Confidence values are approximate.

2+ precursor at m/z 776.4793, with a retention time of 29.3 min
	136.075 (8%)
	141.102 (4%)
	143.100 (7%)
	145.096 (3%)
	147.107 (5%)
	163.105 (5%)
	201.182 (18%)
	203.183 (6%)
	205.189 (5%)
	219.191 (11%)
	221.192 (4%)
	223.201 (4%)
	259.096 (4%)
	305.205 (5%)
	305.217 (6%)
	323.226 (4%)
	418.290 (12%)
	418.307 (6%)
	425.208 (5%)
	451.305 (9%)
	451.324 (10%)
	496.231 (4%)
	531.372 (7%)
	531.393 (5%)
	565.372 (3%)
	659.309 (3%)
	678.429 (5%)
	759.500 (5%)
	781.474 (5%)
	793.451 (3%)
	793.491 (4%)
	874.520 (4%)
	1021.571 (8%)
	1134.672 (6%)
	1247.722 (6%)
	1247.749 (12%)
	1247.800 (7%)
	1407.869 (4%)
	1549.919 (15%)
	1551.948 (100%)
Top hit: [iTRAQ8plex]-LLLDDLNK[iTRAQ8plex]
Confidence in the match: possible
Close rivals: [iTRAQ8plex]-LLEVDINK[iTRAQ8plex] [unlikely]
The evidence is split between these peptides.
Peaks accounted for for the leading candidate: 418.290: b1; 451.324: y1; 531.372: b2; 565.372: y2; 759.500: b4; 874.520: b5; 1021.571: y6; 1134.672: y7

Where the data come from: organism=Arachis hypogaea. The sample: run type: fraction series; material: shell; extract: high-pH reversed-phase peptide fraction; itraq channels: mixed treatment conditions. The digesting enzyme was trypsin. The mass spectrometer used for acquisition was TripleTOF 5600.